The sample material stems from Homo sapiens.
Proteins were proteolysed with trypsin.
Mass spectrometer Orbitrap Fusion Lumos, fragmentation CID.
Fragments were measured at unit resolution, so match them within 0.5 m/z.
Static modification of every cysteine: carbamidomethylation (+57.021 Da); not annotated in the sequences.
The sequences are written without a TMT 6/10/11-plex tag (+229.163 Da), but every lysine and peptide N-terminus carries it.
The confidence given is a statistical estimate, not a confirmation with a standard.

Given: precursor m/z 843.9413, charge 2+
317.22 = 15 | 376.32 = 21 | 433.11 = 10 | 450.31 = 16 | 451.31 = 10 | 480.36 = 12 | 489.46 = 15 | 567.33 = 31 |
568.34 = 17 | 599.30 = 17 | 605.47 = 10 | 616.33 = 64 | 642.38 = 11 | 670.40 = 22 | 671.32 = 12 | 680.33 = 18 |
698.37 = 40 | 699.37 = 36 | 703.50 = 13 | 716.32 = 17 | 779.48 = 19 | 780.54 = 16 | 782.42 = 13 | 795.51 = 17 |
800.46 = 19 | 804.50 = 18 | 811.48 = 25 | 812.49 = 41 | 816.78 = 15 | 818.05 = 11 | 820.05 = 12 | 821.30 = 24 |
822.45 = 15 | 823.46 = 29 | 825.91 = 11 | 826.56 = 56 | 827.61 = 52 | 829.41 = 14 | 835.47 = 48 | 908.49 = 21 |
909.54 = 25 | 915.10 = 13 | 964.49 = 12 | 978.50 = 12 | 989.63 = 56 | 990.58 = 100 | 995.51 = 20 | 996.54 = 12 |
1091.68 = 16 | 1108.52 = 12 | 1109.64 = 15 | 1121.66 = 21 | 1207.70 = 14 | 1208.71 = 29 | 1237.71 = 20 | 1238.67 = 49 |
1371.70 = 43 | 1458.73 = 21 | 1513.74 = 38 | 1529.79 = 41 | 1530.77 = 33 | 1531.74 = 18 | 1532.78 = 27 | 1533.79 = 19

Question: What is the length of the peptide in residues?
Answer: Peptide length = 12 residues.

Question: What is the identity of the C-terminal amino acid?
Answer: It is arginine (R).

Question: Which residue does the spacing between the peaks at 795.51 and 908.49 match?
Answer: The step is 112.98; leucine or isoleucine (L/I) has residue mass 113.08 and matches it.

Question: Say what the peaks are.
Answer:
450.31 → y3 +FQR
779.48 → y6 +SIE
989.63 → y8 +PI
1207.70 → y10 +SM
317.22 → b1 +S
480.36 → b2 +Y
567.33 → b3 +S
698.37 → b4 +M
795.51 → b5 +P
908.49 → b6 +I
995.51 → b7 +S
1108.52 → b8 +I
1237.71 → b9 +E
680.33 → b4-H2O
670.40 → a4
996.54 → b7 M+1

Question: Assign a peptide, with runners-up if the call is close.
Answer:
1. SYSMPISIEFQR (prob. 99%)

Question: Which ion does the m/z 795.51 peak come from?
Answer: That peak, m/z 795.51, is b5: the first 5 residues (SYSMP), charge 1+.